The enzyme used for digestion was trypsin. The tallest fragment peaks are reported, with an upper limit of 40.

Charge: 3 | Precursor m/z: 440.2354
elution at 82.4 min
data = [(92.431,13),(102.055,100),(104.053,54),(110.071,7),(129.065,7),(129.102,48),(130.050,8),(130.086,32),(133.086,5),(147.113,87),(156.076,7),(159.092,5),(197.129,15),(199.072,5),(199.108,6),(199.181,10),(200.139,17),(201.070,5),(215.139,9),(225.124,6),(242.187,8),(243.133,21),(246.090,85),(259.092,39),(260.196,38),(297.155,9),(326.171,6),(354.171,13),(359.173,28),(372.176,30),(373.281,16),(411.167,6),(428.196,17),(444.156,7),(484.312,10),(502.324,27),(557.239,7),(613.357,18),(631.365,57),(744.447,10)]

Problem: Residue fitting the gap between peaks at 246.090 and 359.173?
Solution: That is a gap of 113.083, so it matches leucine or isoleucine (L/I) (residue mass 113.084).

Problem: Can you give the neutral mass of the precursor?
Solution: The value is 1317.684 Da, the product of (m/z − 1.00728) and 3.

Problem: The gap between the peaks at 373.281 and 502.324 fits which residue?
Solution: The residue matching the gap of 129.043 is glutamate (E), residue mass 129.043.

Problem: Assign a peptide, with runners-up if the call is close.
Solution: MNLSEIEELIK (99%)

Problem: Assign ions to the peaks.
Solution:
| m/z | ion |
|---|---|
| 102.06 | immonium E |
| 104.05 | immonium M |
| 129.10 | y1-H2O |
| 130.09 | y1-NH3 |
| 147.11 | y1 |
| 215.14 | int EI-CO |
| 225.12 | int EI-H2O |
| 242.19 | y2-H2O |
| 243.13 | int EI |
| 246.09 | b2 |
| 259.09 | int EE |
| 260.20 | y2 |
| 354.17 | int EIE-H2O |
| 359.17 | b3 |
| 372.18 | int EIE |
| 373.28 | y3 |
| 428.20 | b4-H2O |
| 484.31 | y4-H2O |
| 502.32 | y4 |
| 557.24 | b5-H2O |
| 613.36 | y5-H2O |
| 631.37 | y5 |
| 744.45 | y6 |

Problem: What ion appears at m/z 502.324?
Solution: mz=502.324; ion=y4; description=the last 4 residues (ELIK), charge 1+